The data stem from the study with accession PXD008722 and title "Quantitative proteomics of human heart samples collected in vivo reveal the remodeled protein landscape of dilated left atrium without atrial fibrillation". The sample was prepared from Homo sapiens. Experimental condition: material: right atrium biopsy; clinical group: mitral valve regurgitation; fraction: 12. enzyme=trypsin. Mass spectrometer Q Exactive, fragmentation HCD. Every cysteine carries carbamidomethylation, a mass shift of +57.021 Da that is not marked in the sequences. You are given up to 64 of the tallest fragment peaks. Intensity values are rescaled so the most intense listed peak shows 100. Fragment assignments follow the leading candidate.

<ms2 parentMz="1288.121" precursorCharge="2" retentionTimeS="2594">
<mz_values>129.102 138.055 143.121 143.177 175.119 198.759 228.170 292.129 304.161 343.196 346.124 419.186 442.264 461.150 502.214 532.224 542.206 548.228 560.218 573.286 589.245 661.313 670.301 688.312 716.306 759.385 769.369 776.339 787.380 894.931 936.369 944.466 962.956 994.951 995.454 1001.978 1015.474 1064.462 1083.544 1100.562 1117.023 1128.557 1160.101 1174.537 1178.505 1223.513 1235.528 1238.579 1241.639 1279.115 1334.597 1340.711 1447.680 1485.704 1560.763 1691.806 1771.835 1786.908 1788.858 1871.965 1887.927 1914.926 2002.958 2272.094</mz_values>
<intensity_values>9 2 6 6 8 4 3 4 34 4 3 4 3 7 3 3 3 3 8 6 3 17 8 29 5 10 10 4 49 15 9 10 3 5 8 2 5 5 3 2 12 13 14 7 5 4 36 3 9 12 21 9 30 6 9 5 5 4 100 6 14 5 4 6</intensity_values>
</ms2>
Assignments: 175.119 = y1 +R | 304.161 = y2 +E | 419.186 = y3 +D | 548.228 = y4 +E | 661.313 = y5 +L | 776.339 = y6 +D | 936.369 = y7 +C | 1064.462 = y8 +K | 1178.505 = y9 +N | 1235.528 = y10 +G | 1334.597 = y11 +V | 1447.680 = y12 +L | 1560.763 = y13 +I | 1691.806 = y14 +M | 1788.858 = y15 +P | 894.931 = y15++ | 1887.927 = y16 +V | 944.466 = y16++ | 2002.958 = y17 +D | 1001.978 = y17++ | 1117.023 = y19++ +TE | 1174.537 = y20++ +D | 1238.579 = y21++ +K | 228.170 = b2 +VK | 343.196 = b3 +D | 573.286 = b5 +TE | 688.312 = b6 +D | 787.380 = b7 +V | 1015.474 = b9 +PM | 1128.557 = b10 +I | 1241.639 = b11 +L | 1340.711 = b12 +V | 1914.926 = b17 | 2272.094 = b20 +LED | 1771.835 = y15-NH3 | 670.301 = b6-H2O | 769.369 = b7-H2O | 759.385 = a7 | 1100.562 = a10 | 1279.115 = p-H2O++ | 346.124 = internal DTE | 461.150 = internal DTED
Proposed sequence: VKDTEDVPMILVGNKCDLEDER
Certainty: 0.99
PTMs: only the fixed ones
Monoisotopic mass: 2574.2306 Da
Intensity explained: 83%
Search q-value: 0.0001
Residues the ladder does not order: T4-E5